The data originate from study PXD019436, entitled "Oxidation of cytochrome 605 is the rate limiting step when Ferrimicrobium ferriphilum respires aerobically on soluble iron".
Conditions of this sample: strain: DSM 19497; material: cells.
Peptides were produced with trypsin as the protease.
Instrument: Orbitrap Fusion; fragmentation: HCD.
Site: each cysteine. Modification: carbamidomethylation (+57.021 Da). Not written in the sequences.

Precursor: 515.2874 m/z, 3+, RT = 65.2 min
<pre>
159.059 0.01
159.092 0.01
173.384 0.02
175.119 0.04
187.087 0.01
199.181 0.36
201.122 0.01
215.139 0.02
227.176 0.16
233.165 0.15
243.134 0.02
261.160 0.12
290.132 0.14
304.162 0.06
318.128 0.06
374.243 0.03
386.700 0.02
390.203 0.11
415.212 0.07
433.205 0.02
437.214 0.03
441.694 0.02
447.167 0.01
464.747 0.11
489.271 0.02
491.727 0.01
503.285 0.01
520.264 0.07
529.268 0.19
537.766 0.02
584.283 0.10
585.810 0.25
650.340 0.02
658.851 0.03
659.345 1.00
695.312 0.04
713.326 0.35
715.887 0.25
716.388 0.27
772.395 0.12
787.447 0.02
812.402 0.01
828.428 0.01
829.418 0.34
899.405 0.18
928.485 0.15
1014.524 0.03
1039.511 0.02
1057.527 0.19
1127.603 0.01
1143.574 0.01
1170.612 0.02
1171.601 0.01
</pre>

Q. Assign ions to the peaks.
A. 175.119 y1; 304.162 y2; 433.205 y3; 772.395 y6; 386.700 y6^2; 829.418 y7; 415.212 y7^2; 928.485 y8; 464.747 y8^2; 1057.527 y9; 529.268 y9^2; 1170.612 y10; 585.810 y10^2; 659.345 y11^2; 715.887 y12^2; 227.176 b2; 374.243 b3; 1039.511 y9-H2O; 520.264 y9-H2O^2; 650.340 y11-H2O^2; 199.181 a2; 215.139 internal-IE-CO; 233.165 internal-LF-CO; 243.134 internal-IE; 261.160 internal-LF; 390.203 internal-FIE; 489.271 internal-FIEV; 503.285 internal-LFIE; 716.388 y12^2 isotope

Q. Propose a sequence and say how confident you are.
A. ILFIEVGPNKEQ[Deamidated]R, probability 99%

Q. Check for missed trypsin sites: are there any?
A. 1, after K10.

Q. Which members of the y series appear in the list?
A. y1, y2, y3, y6, y7, y8, y9, y10, y11 and y12.

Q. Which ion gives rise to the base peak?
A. The ion observed at m/z 659.345 is y11^2. It represents the last 11 residues (FIEVGPNKEQR), charge 2+.